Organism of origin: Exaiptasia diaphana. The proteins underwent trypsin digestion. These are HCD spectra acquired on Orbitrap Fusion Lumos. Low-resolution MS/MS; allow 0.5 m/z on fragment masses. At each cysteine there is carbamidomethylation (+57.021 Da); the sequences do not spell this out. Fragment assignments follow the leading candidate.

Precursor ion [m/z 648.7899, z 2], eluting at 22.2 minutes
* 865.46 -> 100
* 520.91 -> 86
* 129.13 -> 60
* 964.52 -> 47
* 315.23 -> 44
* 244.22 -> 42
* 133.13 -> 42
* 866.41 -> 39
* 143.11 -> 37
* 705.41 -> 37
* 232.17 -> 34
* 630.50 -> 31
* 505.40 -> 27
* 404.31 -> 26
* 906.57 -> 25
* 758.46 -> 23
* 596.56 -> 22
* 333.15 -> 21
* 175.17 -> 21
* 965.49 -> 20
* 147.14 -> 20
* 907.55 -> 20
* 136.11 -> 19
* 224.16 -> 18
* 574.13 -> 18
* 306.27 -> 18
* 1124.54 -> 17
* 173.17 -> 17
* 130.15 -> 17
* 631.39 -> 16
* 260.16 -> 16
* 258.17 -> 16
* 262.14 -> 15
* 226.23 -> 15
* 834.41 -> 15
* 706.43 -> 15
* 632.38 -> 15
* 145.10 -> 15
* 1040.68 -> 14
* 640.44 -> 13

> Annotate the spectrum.
147.14	y1 +K
244.22	y2 +P
404.31	y3 +C
505.40	y4 +T
705.41	y6 +SI
865.46	y7 +C
964.52	y8 +V
1124.54	y9 +C
173.17	b2 +AT
333.15	b3 +C
129.13	y1-H2O
226.23	y2-H2O
315.23	b3-H2O
145.10	a2
706.43	y6 isotope
866.41	y7 isotope
965.49	y8 isotope

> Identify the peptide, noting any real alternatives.
ATCVCSITCPK - 0.99